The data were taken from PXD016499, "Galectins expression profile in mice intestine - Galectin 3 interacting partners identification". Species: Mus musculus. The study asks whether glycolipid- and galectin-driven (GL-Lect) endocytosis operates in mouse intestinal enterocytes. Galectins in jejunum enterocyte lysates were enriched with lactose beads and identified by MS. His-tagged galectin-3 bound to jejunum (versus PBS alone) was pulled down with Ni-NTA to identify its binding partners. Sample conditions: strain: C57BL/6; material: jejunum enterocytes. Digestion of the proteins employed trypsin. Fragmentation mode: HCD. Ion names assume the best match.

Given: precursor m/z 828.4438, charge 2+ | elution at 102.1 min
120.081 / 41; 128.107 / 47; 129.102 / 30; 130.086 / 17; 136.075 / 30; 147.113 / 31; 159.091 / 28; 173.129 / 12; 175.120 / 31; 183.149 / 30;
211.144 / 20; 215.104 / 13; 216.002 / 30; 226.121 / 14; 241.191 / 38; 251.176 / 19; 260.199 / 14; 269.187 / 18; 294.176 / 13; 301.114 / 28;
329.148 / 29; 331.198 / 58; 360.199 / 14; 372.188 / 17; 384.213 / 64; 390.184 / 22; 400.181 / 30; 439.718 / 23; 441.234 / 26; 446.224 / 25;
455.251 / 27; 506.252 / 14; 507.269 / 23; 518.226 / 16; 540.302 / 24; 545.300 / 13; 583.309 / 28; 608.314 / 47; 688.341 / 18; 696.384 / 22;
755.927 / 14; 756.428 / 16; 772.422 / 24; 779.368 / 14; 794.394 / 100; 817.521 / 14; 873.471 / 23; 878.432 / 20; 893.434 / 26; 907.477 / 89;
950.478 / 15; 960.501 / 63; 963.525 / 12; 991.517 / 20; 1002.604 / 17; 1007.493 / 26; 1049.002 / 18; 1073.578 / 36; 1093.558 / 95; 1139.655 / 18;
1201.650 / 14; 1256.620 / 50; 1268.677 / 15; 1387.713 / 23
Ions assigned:
b3: 384.21
y10: 960.50
y3: 331.20
a1: 128.11
a2: 241.19
y11: 1073.58
y1: 147.11
y1-H2O: 129.10
b5: 583.31
b4: 455.25
y4: 446.22
y8: 772.42
y9: 873.47
y14: 1387.71
b2-H2O: 251.18
b2: 269.19
y1-NH3: 130.09
y12: 1201.65
y5: 545.30
Peptide: [Acetyl]-LLDAQLSTGGIVDPSK
Confidence: 80%
Measured neutral mass: 1654.873 Da